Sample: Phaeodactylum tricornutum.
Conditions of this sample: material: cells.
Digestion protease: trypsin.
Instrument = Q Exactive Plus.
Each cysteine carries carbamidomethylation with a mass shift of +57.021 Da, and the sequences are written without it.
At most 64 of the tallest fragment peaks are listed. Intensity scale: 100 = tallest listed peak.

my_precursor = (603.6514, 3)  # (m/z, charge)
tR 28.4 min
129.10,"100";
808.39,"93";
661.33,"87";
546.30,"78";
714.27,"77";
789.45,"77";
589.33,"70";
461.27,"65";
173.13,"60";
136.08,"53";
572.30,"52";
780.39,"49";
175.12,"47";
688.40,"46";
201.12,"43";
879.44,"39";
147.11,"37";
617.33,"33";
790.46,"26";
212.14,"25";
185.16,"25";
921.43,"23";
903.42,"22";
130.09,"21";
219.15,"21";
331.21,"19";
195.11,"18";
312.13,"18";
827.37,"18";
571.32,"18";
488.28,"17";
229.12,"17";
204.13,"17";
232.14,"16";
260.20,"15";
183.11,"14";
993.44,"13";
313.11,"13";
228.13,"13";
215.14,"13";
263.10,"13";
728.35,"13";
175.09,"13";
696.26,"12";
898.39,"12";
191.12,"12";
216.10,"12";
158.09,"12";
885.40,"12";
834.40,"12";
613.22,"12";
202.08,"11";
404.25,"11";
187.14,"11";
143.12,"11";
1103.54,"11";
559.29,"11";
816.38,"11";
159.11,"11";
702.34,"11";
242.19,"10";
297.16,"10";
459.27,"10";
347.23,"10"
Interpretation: KIW[+15.9949]DSTSSVTVQGGSLK 70%; other 30%
Precursor neutral mass: 1807.932 Da
Peak annotations:
mz,ion
147.11,y1
260.20,y2
347.23,y3
404.25,y4
461.27,y5
589.33,y6
688.40,y7
789.45,y8
488.28,y10(2+)
242.19,b2
559.29,b4
834.40,b7
921.43,b8
129.10,y1-H2O
130.09,y1-NH3
571.32,y6-H2O
572.30,y6-NH3
617.33,y13-NH3(2+)
816.38,b7-H2O
903.42,b8-H2O
1103.54,b10-H2O
202.08,int GGS